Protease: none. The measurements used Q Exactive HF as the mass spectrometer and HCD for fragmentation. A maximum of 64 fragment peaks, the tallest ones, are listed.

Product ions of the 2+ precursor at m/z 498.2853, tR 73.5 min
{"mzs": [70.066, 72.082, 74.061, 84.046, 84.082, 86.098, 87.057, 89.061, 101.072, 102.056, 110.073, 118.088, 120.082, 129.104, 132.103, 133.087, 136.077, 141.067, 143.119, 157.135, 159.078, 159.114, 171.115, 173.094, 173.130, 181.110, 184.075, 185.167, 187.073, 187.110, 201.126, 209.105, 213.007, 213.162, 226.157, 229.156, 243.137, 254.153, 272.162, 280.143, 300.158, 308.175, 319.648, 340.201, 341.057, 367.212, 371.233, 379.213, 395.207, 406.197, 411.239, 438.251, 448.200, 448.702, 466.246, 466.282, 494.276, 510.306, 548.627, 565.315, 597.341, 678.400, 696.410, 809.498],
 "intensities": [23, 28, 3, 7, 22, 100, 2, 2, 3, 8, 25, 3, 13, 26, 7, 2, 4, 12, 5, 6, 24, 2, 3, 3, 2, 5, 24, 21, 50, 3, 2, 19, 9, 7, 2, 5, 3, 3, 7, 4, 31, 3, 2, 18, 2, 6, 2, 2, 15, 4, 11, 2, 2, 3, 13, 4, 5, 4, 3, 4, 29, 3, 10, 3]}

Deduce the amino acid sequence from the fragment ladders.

The precursor is at m/z 498.2853, its charge is 2+, and its neutral mass is 994.556 Da.

y ions read from the C-terminal end; the starting point is water plus a proton (19.018):
y1 132.103: +113.085 = L/I
y3 340.201: +208.098 = a gap that may be A + H (this step gives no order)
y4 411.239: +71.038 = A
y5 510.306: +99.067 = V
y6 597.341: +87.035 = S
y7 696.410: +99.069 = V
y8 809.498: +113.088 = L/I
Delta (MH+ - last y): 186.07 = a gap that may be W, or A + D, or E + G (this step gives no order)

b series, read from the N-terminus, starting from a proton (1.007):
b ion 187.073: +186.066 = a gap that may be W, or A + D, or E + G (this step gives no order)
b ion 300.158: +113.085 = L/I

That gives (186.066 Da)LVSVA(208.098 Da)L; these steps do not settle the rest. Mass does not tell L from I, so L stands for either.

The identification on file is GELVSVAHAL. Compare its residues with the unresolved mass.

186.066 = GE (calculated 186.064)
208.098 = HA (calculated 208.096)
The peptide's calculated mass is 994.545 Da.

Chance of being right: 0.99
Explained peaks:
immonium V 72.082
immonium E-H2O 84.046
immonium L/I 86.098
immonium E 102.056
immonium H 110.073
y1 132.103
internal VA-CO 143.119
a2 159.078
internal VS-CO 159.114
internal VA 171.115
internal AH-CO 181.110
internal LV-CO 185.167
b2 187.073
internal VS 187.110
internal AH 209.105
internal LV 213.162
internal EL 243.137
a3 272.162
internal AHA 280.143
b3 300.158
internal VAH 308.175
y3 340.201
internal VAHA 379.213
internal SVAH 395.207
y4 411.239
y5 510.306
y6 597.341
y7-H2O 678.400
y7 696.410
y8 809.498